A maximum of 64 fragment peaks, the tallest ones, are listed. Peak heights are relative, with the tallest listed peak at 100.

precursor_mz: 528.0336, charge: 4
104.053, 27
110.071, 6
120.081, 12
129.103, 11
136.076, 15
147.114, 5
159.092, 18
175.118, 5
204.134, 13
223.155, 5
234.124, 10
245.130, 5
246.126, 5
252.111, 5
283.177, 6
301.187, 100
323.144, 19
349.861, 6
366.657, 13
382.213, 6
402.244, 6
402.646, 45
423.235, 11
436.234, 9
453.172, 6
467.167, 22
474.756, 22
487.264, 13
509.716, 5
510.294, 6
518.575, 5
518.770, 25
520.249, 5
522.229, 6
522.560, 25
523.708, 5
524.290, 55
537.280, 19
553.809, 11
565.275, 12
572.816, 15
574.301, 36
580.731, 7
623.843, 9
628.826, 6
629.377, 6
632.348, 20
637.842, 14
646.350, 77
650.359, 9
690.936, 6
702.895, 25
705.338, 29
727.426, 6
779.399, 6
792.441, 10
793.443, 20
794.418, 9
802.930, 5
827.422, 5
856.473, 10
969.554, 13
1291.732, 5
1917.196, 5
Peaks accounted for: 104.05 (immonium M); 110.07 (immonium H); 120.08 (immonium F); 129.10 (y1-H2O); 147.11 (y1); 159.09 (immonium W); 204.13 (y2); 245.13 (int PF); 252.11 (int NH); 283.18 (y3-H2O); 301.19 (y3); 323.14 (b3); 349.86 (b10^3+); 382.21 (b11^3+); 436.23 (b4); 474.76 (b9^2+); 487.26 (y4); 524.29 (b10^2+); 537.28 (a5); 565.28 (b5); 572.82 (b11^2+); 574.30 (y5); 637.84 (b12-NH3^2+); 646.35 (b12^2+); 650.36 (y11-H2O^2+); 702.90 (b13^2+); 705.34 (y6); 802.93 (b15-H2O^2+)
Potential peptides:
1. ANHLEGGIRVPFLMSWPGK (confidence 0.99)
PTMs: none
Precursor error: +3.0 ppm
Intensity explained: 61%
Backbone bonds with an ion: 13 of 18
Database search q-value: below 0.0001
Neutral mass: 2108.105 Da

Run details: Species listed for the study: Cellulophaga lytica and Pseudosulfitobacter pseudonitzschiae. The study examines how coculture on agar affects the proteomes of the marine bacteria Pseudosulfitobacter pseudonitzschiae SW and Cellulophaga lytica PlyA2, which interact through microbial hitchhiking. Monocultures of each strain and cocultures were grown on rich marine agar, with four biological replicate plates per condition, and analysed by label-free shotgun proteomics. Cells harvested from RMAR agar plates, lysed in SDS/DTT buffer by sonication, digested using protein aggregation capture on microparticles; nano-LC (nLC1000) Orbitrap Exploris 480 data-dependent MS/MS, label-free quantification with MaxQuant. Conditions of this sample: material: cells from agar colonies; medium: RMAR agar (1.2% agar). The protein sample was treated with trypsin for digestion. These are HCD spectra acquired on Orbitrap Exploris 480.